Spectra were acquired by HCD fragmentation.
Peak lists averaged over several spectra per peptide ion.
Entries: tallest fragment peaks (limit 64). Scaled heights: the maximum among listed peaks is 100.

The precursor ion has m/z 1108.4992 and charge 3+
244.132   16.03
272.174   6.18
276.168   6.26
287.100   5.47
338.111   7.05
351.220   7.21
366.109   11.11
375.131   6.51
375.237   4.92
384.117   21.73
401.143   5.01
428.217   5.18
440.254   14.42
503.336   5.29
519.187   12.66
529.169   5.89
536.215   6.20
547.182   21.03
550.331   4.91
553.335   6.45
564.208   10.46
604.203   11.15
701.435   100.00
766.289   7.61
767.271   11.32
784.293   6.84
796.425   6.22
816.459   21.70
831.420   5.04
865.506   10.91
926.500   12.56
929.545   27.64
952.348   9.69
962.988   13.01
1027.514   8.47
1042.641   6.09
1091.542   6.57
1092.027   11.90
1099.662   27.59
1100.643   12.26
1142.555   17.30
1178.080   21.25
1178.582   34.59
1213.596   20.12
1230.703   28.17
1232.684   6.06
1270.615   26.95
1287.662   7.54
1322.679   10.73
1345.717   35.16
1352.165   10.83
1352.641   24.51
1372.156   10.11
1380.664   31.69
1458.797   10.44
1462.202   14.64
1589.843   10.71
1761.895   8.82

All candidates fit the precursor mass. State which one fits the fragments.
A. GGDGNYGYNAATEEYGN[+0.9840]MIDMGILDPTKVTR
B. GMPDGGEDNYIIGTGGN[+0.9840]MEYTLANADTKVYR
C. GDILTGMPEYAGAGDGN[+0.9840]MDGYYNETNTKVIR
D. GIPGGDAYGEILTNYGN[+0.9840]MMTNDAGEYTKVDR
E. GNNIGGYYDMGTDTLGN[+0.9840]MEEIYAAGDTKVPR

It is A, GGDGNYGYNAATEEYGN[+0.9840]MIDMGILDPTKVTR. Compare the matched b and y ions: 29 for A, 2 for B, 0 for C, 0 for D and 2 for E.

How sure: high
Ion assignments: 244.132 internal AAT; 276.168 y2; 287.100 b4; 351.220 y6²⁺; 375.237 y3; 384.117 b5-NH3; 401.143 b5; 503.336 y4; 536.215 a6; 547.182 b6-NH3; 550.331 y10²⁺; 564.208 b6; 604.203 b7-NH3; 701.435 y6; 766.289 b8-H2O; 767.271 b8-NH3; 784.293 b8; 816.459 y7; 929.545 y8; 952.348 b10-NH3; 962.988 y17²⁺; 1027.514 y18²⁺; 1042.641 y9; 1092.027 y19²⁺; 1099.662 y10; 1142.555 y20²⁺; 1178.080 y21²⁺; 1178.582 y21²⁺ isotope; 1213.596 y22²⁺; 1230.703 y11; 1270.615 y23²⁺; 1345.717 y12; 1352.165 y24²⁺; 1372.156 y25-NH3²⁺; 1380.664 y25²⁺; 1458.797 y13; 1462.202 y26²⁺; 1589.843 y14; 1761.895 y16